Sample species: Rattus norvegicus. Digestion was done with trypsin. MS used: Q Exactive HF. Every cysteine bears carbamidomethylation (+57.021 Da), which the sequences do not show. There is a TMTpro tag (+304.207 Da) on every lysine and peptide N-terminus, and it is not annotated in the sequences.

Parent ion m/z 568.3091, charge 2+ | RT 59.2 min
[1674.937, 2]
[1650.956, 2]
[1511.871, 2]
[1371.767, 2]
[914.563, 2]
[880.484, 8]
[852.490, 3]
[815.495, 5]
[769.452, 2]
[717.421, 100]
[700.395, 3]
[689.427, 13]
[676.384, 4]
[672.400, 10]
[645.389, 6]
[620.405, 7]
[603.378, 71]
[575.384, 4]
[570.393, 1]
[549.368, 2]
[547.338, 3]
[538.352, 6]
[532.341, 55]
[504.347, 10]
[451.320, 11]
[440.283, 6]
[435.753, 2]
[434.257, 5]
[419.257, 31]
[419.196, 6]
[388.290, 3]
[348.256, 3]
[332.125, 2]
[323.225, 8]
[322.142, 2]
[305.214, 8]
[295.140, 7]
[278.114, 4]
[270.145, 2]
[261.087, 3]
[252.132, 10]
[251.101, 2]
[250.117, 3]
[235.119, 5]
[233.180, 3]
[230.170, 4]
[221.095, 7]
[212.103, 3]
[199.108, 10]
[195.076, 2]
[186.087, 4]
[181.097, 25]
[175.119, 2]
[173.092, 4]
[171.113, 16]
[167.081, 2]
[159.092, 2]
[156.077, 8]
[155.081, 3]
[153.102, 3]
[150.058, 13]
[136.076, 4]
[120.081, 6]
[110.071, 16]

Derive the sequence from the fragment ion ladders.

The precursor is at m/z 568.3091, its charge is 2+, and its neutral mass is 1134.604 Da.

The y ions, taken from the C-terminus, build up from water plus a proton (19.018):
y1 150.058: +131.040 = M
y2 221.095: +71.037 = A
y3 322.142: +101.047 = T
y4 419.196: +97.054 = P
Interval from the last y ion to the full peptide (MH+): 716.41 = residues not identified by this step

Here is the b series, read from the N-terminus and starting from a proton (1.007):
b1 419.257: +418.250 = N with the terminal +304.21
b2 532.341: +113.084 = L/I
b3 603.378: +71.037 = A
b4 717.421: +114.043 = N

The peptide matched here is NIANPTAM; its mass is calculated as 1134.603 Da. The masses do not tell L from I, so that choice is not read from the ladders.

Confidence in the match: 0.99
Interpreted peaks: 717.42 -> b4, 603.38 -> b3, 532.34 -> b2, 419.26 -> b1, 181.10 -> int PT-H2O, 171.11 -> int PT-CO, 689.43 -> a4, 150.06 -> y1, 504.35 -> a2, 199.11 -> int PT, 305.21 -> tag ion, 221.10 -> y2, 419.20 -> y4, 575.38 -> a3, 186.09 -> int AN, 173.09 -> int TA, 155.08 -> int TA-H2O, 700.40 -> b4-NH3, 212.10 -> int NP, 270.15 -> int PTA, 322.14 -> y3